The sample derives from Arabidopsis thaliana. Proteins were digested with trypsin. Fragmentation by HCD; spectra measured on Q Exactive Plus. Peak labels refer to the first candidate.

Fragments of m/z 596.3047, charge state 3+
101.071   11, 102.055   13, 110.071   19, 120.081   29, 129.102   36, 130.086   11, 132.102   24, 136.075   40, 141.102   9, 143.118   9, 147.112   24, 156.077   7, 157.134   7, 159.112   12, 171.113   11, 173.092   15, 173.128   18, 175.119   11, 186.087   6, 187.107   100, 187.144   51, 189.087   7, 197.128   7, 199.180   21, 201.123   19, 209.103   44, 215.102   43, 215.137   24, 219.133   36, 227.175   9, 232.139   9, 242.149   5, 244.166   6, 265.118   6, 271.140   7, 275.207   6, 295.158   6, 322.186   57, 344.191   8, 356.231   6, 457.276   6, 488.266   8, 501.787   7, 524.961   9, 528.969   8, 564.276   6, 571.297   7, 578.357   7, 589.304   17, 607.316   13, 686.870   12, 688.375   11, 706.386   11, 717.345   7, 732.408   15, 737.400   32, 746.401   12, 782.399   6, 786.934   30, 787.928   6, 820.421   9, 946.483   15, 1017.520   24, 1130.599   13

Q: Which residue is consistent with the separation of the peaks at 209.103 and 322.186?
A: Between the peaks lies a gap of 113.083, matching leucine or isoleucine (L/I), for which the residue mass is 113.084.

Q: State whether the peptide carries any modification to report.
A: Yes, this peptide has a diglycine remnant of ubiquitin on K12.

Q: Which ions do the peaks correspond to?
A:
132.102,y1
219.133,y2
782.399,y6
209.103,b2
322.186,b3
607.316,b6
706.386,b7
820.421,b8
201.123,y2-H2O
589.304,b6-H2O
295.158,b6-H2O(2+)
688.375,b7-H2O
564.276,internal-GK[GG]YT
110.071,immonium H
136.075,immonium Y

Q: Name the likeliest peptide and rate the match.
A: AHLPTSVNANGK[GG]YTSL
Match confidence: confident
Close rivals: nothing close

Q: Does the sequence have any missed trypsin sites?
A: Count: 0.

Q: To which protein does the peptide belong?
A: Chlorophyllase-1 (CLH1, O22527), residues 119 to 134; the same sequence is also encoded elsewhere (other genes: 1).